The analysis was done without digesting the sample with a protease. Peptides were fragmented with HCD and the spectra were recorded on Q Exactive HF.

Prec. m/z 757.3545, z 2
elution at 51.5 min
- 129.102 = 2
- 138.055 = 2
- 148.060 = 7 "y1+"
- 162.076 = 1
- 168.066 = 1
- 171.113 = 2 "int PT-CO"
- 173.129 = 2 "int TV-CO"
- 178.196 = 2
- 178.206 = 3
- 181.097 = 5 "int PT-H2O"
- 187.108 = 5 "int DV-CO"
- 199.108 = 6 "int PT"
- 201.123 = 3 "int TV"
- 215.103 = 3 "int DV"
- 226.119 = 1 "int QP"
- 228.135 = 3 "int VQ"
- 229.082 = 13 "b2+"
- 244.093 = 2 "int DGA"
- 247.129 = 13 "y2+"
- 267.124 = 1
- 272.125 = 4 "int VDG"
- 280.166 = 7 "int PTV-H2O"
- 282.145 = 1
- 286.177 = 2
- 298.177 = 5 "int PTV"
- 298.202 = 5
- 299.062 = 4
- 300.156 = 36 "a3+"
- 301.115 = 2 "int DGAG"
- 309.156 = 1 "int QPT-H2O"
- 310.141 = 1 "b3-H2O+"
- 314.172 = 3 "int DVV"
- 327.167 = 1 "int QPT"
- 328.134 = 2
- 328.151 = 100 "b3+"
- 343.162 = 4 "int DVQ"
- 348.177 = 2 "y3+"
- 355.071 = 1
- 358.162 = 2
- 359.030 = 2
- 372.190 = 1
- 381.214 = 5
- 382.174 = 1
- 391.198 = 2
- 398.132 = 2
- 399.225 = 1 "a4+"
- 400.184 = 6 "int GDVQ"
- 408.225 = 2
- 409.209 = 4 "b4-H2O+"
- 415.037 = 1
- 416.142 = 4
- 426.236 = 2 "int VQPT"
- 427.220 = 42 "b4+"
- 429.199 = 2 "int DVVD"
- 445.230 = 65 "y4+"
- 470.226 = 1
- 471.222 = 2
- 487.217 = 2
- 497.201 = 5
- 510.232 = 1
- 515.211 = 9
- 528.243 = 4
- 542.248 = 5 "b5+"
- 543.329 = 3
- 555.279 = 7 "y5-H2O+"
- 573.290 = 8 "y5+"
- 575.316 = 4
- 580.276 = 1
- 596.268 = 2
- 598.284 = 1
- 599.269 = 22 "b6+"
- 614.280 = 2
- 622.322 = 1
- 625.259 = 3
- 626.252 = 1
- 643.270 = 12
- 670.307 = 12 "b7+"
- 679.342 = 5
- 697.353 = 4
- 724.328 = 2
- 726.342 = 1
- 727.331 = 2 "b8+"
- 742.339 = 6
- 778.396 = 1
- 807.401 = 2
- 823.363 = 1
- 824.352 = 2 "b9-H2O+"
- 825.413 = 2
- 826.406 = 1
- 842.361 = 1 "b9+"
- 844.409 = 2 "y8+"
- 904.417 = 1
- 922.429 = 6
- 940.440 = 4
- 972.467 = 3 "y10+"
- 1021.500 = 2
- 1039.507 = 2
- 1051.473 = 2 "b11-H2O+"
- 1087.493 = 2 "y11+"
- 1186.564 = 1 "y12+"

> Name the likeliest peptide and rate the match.
#1 (ac)-ADVVDGAGDVQPTVE [very high]

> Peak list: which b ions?
b2, b3, b4, b5, b6, b7, b8 and b9.